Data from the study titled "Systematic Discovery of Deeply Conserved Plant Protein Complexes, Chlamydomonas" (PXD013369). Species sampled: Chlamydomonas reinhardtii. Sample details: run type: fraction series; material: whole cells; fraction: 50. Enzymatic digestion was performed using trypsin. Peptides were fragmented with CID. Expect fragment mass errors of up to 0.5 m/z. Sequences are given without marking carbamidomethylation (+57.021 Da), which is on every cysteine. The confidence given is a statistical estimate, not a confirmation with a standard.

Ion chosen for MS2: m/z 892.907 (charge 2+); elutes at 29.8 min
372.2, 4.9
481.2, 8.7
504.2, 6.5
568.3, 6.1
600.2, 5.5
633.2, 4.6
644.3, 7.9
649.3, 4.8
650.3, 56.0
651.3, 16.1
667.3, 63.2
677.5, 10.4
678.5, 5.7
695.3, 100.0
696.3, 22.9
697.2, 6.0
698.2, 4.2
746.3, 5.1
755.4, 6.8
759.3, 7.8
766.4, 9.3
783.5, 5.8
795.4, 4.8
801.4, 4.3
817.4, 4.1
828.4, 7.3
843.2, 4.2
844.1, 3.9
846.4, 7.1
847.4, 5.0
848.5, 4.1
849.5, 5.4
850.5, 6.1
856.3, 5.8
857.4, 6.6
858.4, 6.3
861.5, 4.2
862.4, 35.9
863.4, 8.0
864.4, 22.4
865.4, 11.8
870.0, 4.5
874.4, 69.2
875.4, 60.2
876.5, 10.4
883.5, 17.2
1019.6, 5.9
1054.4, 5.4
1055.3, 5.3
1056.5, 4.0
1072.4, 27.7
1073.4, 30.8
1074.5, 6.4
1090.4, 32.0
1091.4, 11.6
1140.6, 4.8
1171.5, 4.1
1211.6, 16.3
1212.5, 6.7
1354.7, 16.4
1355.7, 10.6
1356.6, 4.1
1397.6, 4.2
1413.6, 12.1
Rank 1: TANTWGDDSAAPPEPQK
Match confidence: 90%
Mods: none; Formula: C76H113N21O29; Calculated mass: 1783.8013 Da; Backbone bonds with an ion: 7 of 16; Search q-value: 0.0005; Source protein: Intraflagellar transport protein 43 (IFT43, A8HYP5); Protein positions: 19-35; Measured neutral mass: 1783.799 Da; Stretches of unproven order: T1-T4, G6-D7, S9-A10, P12-E14, P15-K17
Labelled peaks: 695.3 (y6), 1090.4 (b11), 1073.4 (b11-NH3), 1072.4 (b11-H2O), 696.3 (y6 13C), 1211.6 (y12), 1413.6 (b14), 1091.4 (b11 13C), 766.4 (y7), 1212.5 (y12 13C), 1074.5 (b11-NH3 13C), 746.3 (b7), 372.2 (y3), 1397.6 (y13), 843.2 (b8-H2O), 861.5 (b8)